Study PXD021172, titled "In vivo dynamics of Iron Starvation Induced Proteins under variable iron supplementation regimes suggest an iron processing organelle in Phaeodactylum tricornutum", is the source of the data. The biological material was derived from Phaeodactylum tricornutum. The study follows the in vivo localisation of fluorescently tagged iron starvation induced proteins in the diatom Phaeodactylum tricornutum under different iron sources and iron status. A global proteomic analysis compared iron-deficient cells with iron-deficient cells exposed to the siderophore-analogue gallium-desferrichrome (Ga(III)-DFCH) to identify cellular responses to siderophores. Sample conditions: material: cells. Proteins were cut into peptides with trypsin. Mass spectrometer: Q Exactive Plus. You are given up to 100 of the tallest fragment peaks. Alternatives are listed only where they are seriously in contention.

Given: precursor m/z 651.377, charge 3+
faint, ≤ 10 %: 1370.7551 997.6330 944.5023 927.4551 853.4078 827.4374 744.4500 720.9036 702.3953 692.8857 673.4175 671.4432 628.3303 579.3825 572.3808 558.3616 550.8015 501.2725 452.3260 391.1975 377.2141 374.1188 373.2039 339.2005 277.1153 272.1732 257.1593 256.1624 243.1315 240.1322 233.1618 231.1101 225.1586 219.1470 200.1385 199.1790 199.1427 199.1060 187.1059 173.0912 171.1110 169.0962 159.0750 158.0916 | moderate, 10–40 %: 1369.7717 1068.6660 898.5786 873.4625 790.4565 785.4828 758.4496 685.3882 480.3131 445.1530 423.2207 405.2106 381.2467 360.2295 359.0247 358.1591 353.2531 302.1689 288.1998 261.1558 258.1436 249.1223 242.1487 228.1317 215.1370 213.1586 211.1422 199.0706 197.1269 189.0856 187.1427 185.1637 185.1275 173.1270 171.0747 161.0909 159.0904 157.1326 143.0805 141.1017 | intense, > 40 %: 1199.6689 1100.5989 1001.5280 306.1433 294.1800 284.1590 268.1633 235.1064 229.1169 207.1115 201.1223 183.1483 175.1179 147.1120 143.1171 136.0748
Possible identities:
- STLAPLGLVVGADE[Carbamidomethyl]LVGKR (85%)
Modifications: carbamidomethylation on E14 | Calculated monoisotopic mass: 1951.1102 Da | Cleavages seen: 13 of 18 | Source protein: Calcineurin-like phosphoesterase domain-containing protein (PHATRDRAFT_48680, B7G833) | Protein's organism: Phaeodactylum tricornutum | Measured neutral mass: 1951.109 Da | Residues the ladder does not order: S1-T2, P5-L6, G7-L8, L15-V16, G17-K18
Explained peaks:
  158.0916 y(1)-NH3
  161.0909 a(2)
  171.0747 b(2)-H2O
  175.1179 y(1)
  189.0856 b(2)
  228.1317 internal VGA
  256.1624 internal VVG
  268.1633 internal PLG
  284.1590 b(3)-H2O
  302.1689 b(3)
  339.2005 internal APLG
  360.2295 y(3)
  373.2039 b(4)
  381.2467 internal PLGL
  480.3131 internal PLGLV
  501.2725 y(9)²⁺
  550.8015 y(10)²⁺
  572.3808 y(5)
  579.3825 internal PLGLVV
  685.3882 y(13)²⁺
  758.4496 y(6)
  790.4565 y(15)²⁺
  873.4625 y(7)
  944.5023 y(8)
  1001.5280 y(9)
  1100.5989 y(10)
  1199.6689 y(11)
  1369.7717 y(13)